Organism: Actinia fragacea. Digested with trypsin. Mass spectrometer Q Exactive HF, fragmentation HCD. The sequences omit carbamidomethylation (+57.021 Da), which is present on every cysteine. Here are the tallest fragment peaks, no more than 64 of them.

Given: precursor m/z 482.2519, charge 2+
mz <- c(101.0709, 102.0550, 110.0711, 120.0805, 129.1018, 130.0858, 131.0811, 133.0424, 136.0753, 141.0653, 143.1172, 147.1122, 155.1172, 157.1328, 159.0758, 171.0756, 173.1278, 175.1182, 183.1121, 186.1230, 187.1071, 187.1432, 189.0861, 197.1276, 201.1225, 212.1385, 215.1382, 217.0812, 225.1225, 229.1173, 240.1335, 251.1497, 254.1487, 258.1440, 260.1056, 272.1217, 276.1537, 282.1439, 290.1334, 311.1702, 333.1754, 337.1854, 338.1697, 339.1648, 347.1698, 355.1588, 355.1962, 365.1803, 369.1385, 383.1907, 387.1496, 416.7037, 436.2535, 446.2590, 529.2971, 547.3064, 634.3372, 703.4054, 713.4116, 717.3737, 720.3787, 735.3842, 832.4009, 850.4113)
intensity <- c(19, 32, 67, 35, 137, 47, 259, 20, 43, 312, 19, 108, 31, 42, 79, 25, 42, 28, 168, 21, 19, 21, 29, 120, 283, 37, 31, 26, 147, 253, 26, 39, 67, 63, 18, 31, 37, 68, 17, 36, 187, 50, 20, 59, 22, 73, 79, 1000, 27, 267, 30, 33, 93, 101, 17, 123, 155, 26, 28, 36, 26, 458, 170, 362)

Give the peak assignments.
- immonium E, 102.0550
- y1-H2O+, 129.1018
- y1-NH3+, 130.0858
- y1+, 147.1122
- a2+, 201.1225
- b2+, 229.1173
- y2-H2O+, 258.1440
- internal TST-H2O, 272.1217
- y2+, 276.1537
- internal TST, 290.1334
- y3+, 333.1754
- y8-H2O++, 416.7037
- y4+, 446.2590
- y5-H2O+, 529.2971
- y5+, 547.3064
- y6+, 634.3372
- y7-H2O+, 717.3737
- y7+, 735.3842
- y8-H2O+, 832.4009
- y8+, 850.4113

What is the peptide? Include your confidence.
LDTSTLGEK
Probability: 99%

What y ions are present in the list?
y1, y2, y3, y4, y5, y6, y7 and y8.

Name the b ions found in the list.
b2.

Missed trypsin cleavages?
None were missed.

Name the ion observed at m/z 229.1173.
m/z 229.1173 is b2+: the first 2 residues (LD), charge 1+.